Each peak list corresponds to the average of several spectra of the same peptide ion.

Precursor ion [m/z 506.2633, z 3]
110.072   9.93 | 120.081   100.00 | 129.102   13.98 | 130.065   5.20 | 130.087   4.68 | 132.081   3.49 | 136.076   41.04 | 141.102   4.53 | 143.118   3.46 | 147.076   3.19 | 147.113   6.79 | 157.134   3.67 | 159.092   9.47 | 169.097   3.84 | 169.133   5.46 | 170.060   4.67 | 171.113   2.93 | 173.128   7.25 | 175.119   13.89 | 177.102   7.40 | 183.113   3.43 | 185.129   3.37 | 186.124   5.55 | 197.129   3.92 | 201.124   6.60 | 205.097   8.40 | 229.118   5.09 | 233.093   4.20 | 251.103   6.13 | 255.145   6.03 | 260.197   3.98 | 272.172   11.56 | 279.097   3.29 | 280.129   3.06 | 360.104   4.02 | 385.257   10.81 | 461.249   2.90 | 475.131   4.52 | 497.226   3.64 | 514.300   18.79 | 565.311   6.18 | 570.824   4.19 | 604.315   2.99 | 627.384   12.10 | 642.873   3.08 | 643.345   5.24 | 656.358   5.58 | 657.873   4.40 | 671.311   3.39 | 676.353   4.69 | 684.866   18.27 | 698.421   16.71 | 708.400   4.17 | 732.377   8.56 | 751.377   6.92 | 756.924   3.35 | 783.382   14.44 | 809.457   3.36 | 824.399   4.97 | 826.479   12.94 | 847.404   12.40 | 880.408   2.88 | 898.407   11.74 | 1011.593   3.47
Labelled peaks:
175.119,y1
272.172,y2
385.257,y3
514.300,y4
627.384,y5
698.421,y6
826.479,y7
205.097,b2
255.145,y2-17
809.457,y7-17
676.353,y12-18^2
177.102,a2
157.134,internal AL-28
185.129,internal AL
120.081,Imm-F
Candidate: FGGNEK(cm)QALELPR
Confidence: almost certain, 99%
PTMs: carboxymethylation on K6
Calculated mass: 1515.7682 Da
Explained intensity: 42%
Bonds covered: 8 of 12
Order not fixed by the main ion series: F1-G2, G3-K6

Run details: Sample: Escherichia coli. Fragmentation = HCD.